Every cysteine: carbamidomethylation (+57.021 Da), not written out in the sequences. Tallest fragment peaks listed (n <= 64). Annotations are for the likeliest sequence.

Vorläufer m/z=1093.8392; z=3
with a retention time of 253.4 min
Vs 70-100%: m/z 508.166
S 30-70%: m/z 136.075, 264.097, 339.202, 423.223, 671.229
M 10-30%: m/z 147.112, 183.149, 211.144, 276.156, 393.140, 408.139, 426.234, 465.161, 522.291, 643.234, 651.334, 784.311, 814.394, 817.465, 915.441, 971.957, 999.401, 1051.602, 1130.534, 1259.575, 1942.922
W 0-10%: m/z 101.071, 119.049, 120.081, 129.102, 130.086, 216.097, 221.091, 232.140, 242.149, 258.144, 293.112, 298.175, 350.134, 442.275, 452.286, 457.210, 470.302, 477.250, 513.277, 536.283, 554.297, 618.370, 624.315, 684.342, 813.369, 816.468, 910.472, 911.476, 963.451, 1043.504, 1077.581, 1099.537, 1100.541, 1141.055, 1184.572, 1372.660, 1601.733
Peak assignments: {"y1 +K": 147.112, "y2 +E": 276.156, "y3 +F": 423.223, "y4 +V": 522.291, "y5 +E": 651.334, "y6 +Y": 814.394, "y7 +T": 915.441, "y8 +Q": 1043.504, "y9 +S": 1130.534, "y10 +E": 1259.575, "y11 +L": 1372.660, "y13 +DN": 1601.733, "y16 +PLM": 1942.922, "y16 2+": 971.957, "y19 2+ +PLQ": 1141.055, "y20 2+ +S": 1184.572, "b2 +(+43.01)-GY": 264.097, "b3 +E": 393.140, "b4 +D": 508.166, "b5 +Y": 671.229, "b6 +L": 784.311, "b8 +QS": 999.401, "y1-H2O": 129.102, "y1-NH3": 130.086, "y2-H2O": 258.144, "y16-NH3 2+": 963.451, "a5": 643.234, "int(PL-CO)": 183.149, "int(PL)": 211.144, "int(QS)": 216.097, "int(LQ)": 242.149, "int(YE)": 293.112, "int(SPL)": 298.175, "int(PLQ)": 339.202, "int(YED)": 408.139, "int(LQSP)": 426.234, "int(LQPL)": 452.286, "int(PLMD)": 457.210, "imm(Q)": 101.071, "imm(F)": 120.081, "imm(Y)": 136.075}
Top hit: (+43.01)-GYEDYLQSPLQPLMDNLESQTYEVFEK
Probability: 99%
Runners-up: none in contention
Mods: carbamylation on the N-terminus; Chemical formula: C146H215N33O51S; Calculated mass: 3278.4965 Da; Share of listed intensity explained: 82%; Cleavages seen: 20 of 26; Protein: Protein arginine N-methyltransferase 5 (PRMT5, O14744); Organism: Homo sapiens; Precursor neutral mass: 3278.496 Da; Stretches of unproven order: G1-Y2, P9-Q11, P12-M14, D15-N16

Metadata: Source species: Homo sapiens. Conditions of this sample: material: cell line; strain: 59M. Protease for the digest: trypsin. Fragmentation mode: HCD.